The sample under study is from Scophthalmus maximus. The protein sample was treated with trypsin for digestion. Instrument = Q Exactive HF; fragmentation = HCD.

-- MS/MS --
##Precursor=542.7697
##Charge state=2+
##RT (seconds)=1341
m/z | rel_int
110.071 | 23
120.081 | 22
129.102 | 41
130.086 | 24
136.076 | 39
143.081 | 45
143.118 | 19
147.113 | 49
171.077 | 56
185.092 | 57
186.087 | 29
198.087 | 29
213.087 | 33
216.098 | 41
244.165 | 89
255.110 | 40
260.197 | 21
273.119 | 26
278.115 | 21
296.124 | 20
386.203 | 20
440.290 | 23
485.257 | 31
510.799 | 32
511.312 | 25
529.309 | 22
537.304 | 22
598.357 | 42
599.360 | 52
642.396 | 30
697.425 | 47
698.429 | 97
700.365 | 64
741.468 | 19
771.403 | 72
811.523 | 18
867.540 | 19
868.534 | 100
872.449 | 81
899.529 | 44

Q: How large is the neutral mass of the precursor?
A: The expression (m/z − 1.00728) × 2 evaluates to 1083.525 Da.

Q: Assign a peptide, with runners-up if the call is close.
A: DPTAYNYIK (prob. 99%)

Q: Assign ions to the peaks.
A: y1-H2O 129.102; y1-NH3 130.086; immonium Y 136.076; y1 147.113; a2 185.092; b2 213.087; y2 260.197; b3-H2O 296.124; y6²⁺ 386.203; y8²⁺ 485.257; y4 537.304; y5 700.365; y6 771.403; y7 872.449

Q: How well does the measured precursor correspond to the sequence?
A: Error in ppm: +1.1 (calculated m/z 542.7691).

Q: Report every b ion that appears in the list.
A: b2.

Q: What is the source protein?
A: Unconventional myosin-Id (myo1d, A0A8D3EAK2), residues 224 to 232; number of other genes with the same peptide: 2.

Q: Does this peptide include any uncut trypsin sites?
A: Count: 0.